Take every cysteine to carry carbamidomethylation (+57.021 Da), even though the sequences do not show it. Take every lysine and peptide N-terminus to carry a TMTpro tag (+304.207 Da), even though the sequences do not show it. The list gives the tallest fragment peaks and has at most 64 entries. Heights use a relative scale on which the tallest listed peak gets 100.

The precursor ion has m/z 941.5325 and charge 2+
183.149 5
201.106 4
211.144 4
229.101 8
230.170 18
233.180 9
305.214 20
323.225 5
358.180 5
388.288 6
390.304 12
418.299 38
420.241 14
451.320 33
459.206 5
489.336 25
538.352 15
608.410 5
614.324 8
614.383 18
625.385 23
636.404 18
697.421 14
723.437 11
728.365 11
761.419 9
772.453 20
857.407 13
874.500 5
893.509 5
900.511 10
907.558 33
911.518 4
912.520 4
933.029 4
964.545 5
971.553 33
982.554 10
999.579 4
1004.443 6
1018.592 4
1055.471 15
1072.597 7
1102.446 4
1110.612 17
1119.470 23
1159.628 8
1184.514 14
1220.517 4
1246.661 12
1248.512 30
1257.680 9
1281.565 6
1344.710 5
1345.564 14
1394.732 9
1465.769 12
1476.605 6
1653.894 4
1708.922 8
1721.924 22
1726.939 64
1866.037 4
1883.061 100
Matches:
* LAFSSTAQFSSK	99%
Modified residues: only the fixed ones
Elemental formula: C73[13C]14H138N16[15N]4O25
Calculated mass: 1881.0493 Da
Precursor error: +0.6 ppm
Protein match: Mitochondrial-processing peptidase subunit alpha (LOC103049874, A0A9F2WL06)
Species: Python bivittatus
Neutral mass: 1881.050 Da
Ion assignments:
m/z 418.299: b1
m/z 451.320: y1
m/z 971.553: y6
m/z 489.336: b2
m/z 625.385: y3
m/z 772.453: y4
m/z 305.214: intact tag
m/z 636.404: b3
m/z 1110.612: b8
m/z 538.352: y2
m/z 390.304: a1
m/z 1246.661: y9
m/z 723.437: b4
m/z 900.511: y5
m/z 982.554: b7
m/z 1257.680: b9
m/z 1159.628: y8
m/z 1072.597: y7
m/z 964.545: b7-H2O
m/z 608.410: a3
m/z 893.509: b6-H2O
m/z 1344.710: b10
m/z 912.520: b6 13C
m/z 911.518: b6

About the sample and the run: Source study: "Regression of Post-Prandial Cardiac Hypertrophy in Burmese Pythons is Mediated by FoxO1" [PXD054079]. The sample derives from Python bivittatus. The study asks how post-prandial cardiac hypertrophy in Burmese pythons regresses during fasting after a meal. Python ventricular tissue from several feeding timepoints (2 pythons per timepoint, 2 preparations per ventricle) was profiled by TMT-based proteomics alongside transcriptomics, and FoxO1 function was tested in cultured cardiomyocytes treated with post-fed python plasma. Sample conditions: material: heart ventricle tissue; mixed: pooled feeding timepoints (TMT multiplex). The peptides come from proteins digested with trypsin. Recorded on Q Exactive HF-X. Fragment peaks have been charge-reduced to 1+ wherever their charge could be determined.